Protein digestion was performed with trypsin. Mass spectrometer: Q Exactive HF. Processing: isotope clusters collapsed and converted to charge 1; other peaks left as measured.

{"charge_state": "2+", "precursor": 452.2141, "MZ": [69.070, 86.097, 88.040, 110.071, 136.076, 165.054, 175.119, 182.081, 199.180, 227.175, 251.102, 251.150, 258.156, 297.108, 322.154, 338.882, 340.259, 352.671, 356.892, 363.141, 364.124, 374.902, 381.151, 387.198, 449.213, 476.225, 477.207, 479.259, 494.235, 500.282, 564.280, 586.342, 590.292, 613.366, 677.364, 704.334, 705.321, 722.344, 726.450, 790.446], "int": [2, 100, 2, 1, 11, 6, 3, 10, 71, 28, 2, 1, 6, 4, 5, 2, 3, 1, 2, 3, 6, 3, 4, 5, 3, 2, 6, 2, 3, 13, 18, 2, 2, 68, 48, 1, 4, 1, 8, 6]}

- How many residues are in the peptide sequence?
  It has 7 residues.

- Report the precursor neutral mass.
  Multiplying (m/z − 1.00728) by 2 gives a neutral mass of 902.414 Da.

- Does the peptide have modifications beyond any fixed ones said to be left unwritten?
  None to report.

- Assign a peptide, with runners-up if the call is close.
  * QDHLLDY (confidence 99%)

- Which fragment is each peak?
  86.097 = imm. L/I, 136.076 = imm. Y, 182.081 = y(1), 477.207 = b(4)-NH3, 364.124 = b(3)-NH3, 381.151 = b(3), 705.321 = b(6)-NH3, 297.108 = y(2), 363.141 = b(3)-H2O, 494.235 = b(4), 590.292 = b(5)-NH3, 479.259 = int DHLL, 476.225 = b(4)-H2O, 88.040 = imm. D, 110.071 = imm. H, 352.671 = b(6)-H2O 2+, 722.344 = b(6), 704.334 = b(6)-H2O

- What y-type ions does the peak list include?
  y1 and y2.

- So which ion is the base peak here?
  Ion: imm. L/I. m/z: 86.097. Corresponds to the immonium ion of leucine or isoleucine.

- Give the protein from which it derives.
  PKD domain-containing protein (NVIE_000510, A0A060HBT0), residues 170 to 176.

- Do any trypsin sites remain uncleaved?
  None present.